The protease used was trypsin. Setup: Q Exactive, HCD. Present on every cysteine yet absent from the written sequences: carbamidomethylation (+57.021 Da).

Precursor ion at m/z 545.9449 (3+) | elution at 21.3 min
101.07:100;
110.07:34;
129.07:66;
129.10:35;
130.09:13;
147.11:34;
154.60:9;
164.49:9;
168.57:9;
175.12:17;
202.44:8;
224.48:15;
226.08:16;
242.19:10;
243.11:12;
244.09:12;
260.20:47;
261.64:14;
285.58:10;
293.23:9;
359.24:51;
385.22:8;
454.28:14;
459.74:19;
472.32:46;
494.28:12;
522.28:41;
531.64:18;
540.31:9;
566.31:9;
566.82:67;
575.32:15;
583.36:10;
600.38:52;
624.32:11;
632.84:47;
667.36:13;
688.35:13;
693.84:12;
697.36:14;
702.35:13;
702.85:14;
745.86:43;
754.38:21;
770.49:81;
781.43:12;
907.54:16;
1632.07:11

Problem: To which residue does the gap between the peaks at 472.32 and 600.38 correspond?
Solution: That is a gap of 128.06, so it matches glutamine (Q) (residue mass 128.06).

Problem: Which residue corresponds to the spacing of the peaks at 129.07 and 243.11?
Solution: The spacing of 114.04 matches asparagine (N), whose residue mass is 114.04.

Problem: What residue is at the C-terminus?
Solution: That is arginine (R).

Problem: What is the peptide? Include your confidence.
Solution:
  GANEDQNHGIQIALR (99%)

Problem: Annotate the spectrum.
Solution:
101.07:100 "a2+";
110.07:34 "imm H";
129.07:66 "b2+";
129.10:35 "unknown";
130.09:13 "unknown";
147.11:34 "unknown";
154.60:9 "unknown";
164.49:9 "unknown";
168.57:9 "unknown";
175.12:17 "y1+";
202.44:8 "unknown";
224.48:15 "unknown";
226.08:16 "b3-NH3+";
242.19:10 "unknown";
243.11:12 "b3+";
244.09:12 "internal-NE";
260.20:47 "unknown";
261.64:14 "unknown";
285.58:10 "unknown";
293.23:9 "unknown";
359.24:51 "y3+";
385.22:8 "unknown";
454.28:14 "y8++";
459.74:19 "unknown";
472.32:46 "y4+";
494.28:12 "unknown";
522.28:41 "unknown";
531.64:18 "unknown";
540.31:9 "unknown";
566.31:9 "unknown";
566.82:67 "y10-NH3++";
575.32:15 "y10++";
583.36:10 "y5-NH3+";
600.38:52 "y5+";
624.32:11 "y11-NH3++";
632.84:47 "y11++";
667.36:13 "unknown";
688.35:13 "y12-H2O++";
693.84:12 "unknown";
697.36:14 "y12++";
702.35:13 "unknown";
702.85:14 "unknown";
745.86:43 "y13-NH3++";
754.38:21 "y13++";
770.49:81 "y7+";
781.43:12 "unknown";
907.54:16 "y8+";
1632.07:11 "unknown"

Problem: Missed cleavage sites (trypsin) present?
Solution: No site was missed.

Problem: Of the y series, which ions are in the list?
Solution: y1, y3, y4, y5, y7, y8, y10, y11, y12 and y13.